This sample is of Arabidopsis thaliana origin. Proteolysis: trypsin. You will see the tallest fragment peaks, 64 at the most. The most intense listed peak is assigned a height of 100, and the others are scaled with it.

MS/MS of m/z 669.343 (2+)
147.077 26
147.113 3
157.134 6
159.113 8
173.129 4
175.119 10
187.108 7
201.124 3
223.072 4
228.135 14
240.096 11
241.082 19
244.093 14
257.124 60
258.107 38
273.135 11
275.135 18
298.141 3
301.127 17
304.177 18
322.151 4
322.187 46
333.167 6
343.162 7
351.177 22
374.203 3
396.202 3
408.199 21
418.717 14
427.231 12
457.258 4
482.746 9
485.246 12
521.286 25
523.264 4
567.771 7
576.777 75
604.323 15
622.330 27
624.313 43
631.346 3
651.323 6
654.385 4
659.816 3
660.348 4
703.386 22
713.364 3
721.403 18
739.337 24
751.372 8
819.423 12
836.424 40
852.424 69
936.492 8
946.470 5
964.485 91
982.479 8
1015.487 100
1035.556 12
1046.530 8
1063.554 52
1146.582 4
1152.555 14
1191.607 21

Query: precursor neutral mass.
Neutral mass = 2 × (m/z − 1.00728) = 1336.671 Da.

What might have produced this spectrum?
NVHGITVDQVQQ 0.99

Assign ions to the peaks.
y1 147.08
internal-TV-CO 173.13
internal-TV 201.12
internal-QV 228.14
internal-DQ 244.09
y2-H2O 257.12
y2-NH3 258.11
y2 275.14
b3-H2O 333.17
internal-VDQ 343.16
b3 351.18
y3 374.20
b4 408.20
b8²⁺ 418.72
b9²⁺ 482.75
b5 521.29
b6-H2O 604.32
b6 622.33
b7-H2O 703.39
b7 721.40
b8 836.42
a9 936.49
b9-H2O 946.47
b9 964.49
a10 1035.56
b10-NH3 1046.53
b10 1063.55
b11 1191.61

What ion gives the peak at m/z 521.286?
The peak at m/z 521.286 is assigned to b5, which represents the first 5 residues (NVHGI), charge 1+.

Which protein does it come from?
P-loop containing nucleoside triphosphate hydrolases superfamily protein (MQB2.8, F4K7T1), residues 438 to 449 (not unique: other genes encoding it, 2).